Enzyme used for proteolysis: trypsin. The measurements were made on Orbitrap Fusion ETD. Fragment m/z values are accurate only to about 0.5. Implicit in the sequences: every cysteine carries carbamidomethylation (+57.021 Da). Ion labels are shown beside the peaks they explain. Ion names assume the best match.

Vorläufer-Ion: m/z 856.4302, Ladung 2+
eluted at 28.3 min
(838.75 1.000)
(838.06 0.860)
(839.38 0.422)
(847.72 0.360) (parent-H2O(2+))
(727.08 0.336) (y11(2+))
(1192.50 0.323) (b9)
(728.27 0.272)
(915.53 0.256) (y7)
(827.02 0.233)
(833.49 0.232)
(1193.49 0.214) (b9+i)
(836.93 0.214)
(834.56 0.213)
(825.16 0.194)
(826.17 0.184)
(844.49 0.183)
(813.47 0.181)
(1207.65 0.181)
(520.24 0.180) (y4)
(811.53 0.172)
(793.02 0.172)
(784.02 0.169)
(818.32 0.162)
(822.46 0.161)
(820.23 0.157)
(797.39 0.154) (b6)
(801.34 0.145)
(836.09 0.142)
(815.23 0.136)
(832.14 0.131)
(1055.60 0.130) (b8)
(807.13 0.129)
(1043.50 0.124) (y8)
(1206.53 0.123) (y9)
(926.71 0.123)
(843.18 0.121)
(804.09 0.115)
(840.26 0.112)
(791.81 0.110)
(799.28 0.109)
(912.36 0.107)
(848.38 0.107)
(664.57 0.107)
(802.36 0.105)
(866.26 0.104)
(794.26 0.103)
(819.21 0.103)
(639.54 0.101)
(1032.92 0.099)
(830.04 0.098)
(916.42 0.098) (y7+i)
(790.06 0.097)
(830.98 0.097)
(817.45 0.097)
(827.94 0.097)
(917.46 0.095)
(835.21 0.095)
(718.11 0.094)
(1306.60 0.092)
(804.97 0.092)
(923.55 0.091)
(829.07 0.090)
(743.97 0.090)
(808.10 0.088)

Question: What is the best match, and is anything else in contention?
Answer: MKFVYKEEHPFEK - confident

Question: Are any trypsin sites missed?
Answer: Missed sites: 2, after K2 and K6.

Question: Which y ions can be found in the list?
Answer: y4, y7, y8, y9 and y11.